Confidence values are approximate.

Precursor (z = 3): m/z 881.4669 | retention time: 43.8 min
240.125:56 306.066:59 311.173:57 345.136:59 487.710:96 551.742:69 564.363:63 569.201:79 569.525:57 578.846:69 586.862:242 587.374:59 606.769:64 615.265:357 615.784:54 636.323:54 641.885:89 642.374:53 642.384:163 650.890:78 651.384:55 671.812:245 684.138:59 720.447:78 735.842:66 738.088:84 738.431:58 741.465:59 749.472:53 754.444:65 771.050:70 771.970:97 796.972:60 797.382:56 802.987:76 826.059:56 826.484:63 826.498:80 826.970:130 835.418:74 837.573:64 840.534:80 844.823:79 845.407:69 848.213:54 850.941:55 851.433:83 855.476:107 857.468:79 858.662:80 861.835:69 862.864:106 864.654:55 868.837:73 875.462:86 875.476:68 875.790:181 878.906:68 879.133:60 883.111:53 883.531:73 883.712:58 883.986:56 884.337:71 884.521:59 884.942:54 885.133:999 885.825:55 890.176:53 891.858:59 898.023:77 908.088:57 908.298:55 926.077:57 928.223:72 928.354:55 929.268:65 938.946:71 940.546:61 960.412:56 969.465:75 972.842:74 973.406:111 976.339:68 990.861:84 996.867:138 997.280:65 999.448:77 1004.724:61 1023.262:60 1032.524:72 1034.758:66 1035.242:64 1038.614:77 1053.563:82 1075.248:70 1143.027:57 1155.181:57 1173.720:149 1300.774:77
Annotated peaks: 749.472 (y6); 586.862 (y10^2+); 1300.774 (y11 +Q); 650.890 (y11^2+); 569.201 (b4); 973.406 (b8); 615.265 (b10^2+ +QQ); 671.812 (b11^2+ +I); 735.842 (b12^2+ +Q); 641.885 (y11-18^2+); 642.374 (y11-17^2+); 826.484 (y14-18^2+); 826.970 (y14-17^2+); 938.946 (b16-17^2+); 875.462 (p-18^3+); 875.790 (p-17^3+); 311.173 (internal PNV)
Ranking: {"[Acetyl]-MEEHTFGVQQIQPNVISVRLFK": 0.90}
Monoisotopic mass: 2641.3686 Da
Precursor mass error: +3.9 ppm
Backbone bonds with an ion: 6 of 21
Precursor neutral mass: 2641.379 Da
Order taken from the database: M1-H4, T5-V8, P13-I16, S17-K22

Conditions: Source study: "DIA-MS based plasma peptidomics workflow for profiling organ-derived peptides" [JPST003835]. Sample source (organism): Mus musculus. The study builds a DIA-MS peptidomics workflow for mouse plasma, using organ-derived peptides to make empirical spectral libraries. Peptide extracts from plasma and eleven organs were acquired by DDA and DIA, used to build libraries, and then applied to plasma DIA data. Endogenous peptide extraction from mouse plasma (6 µL equivalent) and organs (400 µg equivalent); timsTOF HT LC-MS with DDA and DIA acquisition; some liver DDA runs compare precursor charge ranges 1-5 and 2-5. No protease was added before measurement. Measured on timsTOF HT.